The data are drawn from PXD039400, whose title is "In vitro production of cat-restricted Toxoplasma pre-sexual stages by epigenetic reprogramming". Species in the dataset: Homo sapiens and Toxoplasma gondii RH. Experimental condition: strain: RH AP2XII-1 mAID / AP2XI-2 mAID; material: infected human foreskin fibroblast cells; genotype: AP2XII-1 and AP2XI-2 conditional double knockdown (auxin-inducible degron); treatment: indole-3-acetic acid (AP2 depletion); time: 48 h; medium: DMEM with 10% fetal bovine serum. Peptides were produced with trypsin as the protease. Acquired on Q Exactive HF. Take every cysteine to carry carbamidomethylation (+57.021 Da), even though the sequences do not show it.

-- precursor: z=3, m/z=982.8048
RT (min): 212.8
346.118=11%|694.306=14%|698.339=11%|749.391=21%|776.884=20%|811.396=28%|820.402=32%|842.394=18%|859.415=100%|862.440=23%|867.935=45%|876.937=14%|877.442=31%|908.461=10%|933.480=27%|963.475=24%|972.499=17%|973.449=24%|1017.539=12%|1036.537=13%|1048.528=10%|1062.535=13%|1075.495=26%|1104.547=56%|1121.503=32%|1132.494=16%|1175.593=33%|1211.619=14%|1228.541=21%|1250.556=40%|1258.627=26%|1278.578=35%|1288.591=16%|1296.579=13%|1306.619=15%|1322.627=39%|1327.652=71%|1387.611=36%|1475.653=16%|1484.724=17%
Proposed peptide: LLHENAAGAANGHAPQSLLNDDDDDLLF, probability 90%
Chemical formula: C126H192N36O46 | Calculated mass: 2945.3791 Da | Precursor error: +4.6 ppm | Bonds covered: 8 of 27 | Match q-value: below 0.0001 | Source protein: V-type ATPase, D subunit protein (BN1205_088690, B9Q1M4) | Precursor neutral mass: 2945.393 Da | Order taken from the database: L1-A7, G8-A9, A10-N11, G12-A14, P15-Q16, N20-F28
Matched peaks: [(749.39, "b7"), (776.88, "b16(2+)"), (811.40, "b17-H2O(2+)"), (820.40, "b17(2+)"), (867.94, "b18-H2O(2+)"), (876.94, "b18(2+)"), (877.44, "b9"), (933.48, "b19(2+)"), (1062.54, "b11"), (1327.65, "b14")]